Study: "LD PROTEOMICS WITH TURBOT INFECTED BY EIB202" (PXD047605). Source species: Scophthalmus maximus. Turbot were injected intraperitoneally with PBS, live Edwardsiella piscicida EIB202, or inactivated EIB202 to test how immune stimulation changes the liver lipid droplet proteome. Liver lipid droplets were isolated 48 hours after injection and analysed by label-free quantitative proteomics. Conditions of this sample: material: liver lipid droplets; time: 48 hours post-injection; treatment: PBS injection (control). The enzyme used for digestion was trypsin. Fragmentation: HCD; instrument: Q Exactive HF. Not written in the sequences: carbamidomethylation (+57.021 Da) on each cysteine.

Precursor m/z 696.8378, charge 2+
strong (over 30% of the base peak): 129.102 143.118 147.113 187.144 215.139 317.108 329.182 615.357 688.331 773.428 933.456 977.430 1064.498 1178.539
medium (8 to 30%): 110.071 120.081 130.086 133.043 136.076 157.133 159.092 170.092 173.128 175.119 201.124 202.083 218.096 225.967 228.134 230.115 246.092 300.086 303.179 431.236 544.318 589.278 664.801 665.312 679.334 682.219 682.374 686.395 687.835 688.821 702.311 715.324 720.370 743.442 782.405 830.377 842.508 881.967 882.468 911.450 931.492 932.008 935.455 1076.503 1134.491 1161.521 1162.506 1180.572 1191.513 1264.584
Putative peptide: TLNMCSAALQQR (prob. 0.99)
PTMs: only the fixed ones
Monoisotopic mass: 1391.6650 Da
Error: -2.8 ppm
Intensity explained: 52%
Cleavages seen: 10 of 11
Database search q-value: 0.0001
Order not shown by the fragments: T1-L2
Peaks accounted for:
187.144: a2
933.456: y8
773.428: y7
1178.539: y10
329.182: b3
1064.498: y9
215.139: b2
688.331: p-NH3²⁺
615.357: y5
686.395: y6
687.835: p-H2O²⁺
544.318: y4
431.236: y3
175.119: y1
218.096: int(NM-CO)
133.043: immonium C(cam)
246.092: int(NM)
228.134: int(LN)
303.179: y2
1161.521: y10-NH3
230.115: int(SAA)
Probable co-eluting peptide: SNDVFQDNYYK (2+), giving y1 147.113, b2 202.083, b3 317.108, y5 702.311, y7 977.430, y8 1076.503